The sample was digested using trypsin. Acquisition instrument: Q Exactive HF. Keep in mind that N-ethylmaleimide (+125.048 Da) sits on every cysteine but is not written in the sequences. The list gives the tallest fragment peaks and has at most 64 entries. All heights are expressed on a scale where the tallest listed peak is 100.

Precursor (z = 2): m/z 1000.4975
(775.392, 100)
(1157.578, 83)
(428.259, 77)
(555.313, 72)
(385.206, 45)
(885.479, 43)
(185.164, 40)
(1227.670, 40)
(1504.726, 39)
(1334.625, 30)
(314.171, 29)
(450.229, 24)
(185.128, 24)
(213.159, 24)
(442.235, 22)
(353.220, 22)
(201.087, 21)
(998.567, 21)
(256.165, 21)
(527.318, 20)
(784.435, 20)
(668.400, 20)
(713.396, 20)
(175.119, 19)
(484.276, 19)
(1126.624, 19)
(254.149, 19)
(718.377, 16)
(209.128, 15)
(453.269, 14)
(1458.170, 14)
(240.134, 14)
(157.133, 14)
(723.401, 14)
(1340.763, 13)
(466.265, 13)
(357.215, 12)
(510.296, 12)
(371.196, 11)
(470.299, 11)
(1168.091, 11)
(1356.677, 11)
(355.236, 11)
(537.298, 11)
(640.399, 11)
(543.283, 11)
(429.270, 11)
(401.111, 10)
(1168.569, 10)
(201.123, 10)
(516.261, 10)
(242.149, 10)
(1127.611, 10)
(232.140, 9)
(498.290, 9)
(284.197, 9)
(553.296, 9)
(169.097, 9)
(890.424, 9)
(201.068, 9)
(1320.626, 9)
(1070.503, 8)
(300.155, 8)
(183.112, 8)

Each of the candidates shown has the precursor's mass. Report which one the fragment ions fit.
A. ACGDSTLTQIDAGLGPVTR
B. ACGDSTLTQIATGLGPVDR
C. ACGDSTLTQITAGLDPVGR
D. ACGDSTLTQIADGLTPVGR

C - ACGDSTLTQITAGLDPVGR. Number of matched b and y ions: 6 for A, 8 for B, 11 for C and 8 for D.

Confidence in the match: strong
Assignments: 428.259 (y4), 885.479 (y9), 1227.670 (y12), 998.567 (y10), 784.435 (y8), 713.396 (y7), 175.119 (y1), 1126.624 (y11), 254.149 (internal-PVG), 1340.763 (y13), 543.283 (y5), 401.111 (internal-CGD), 242.149 (internal-AGL), 232.140 (y2)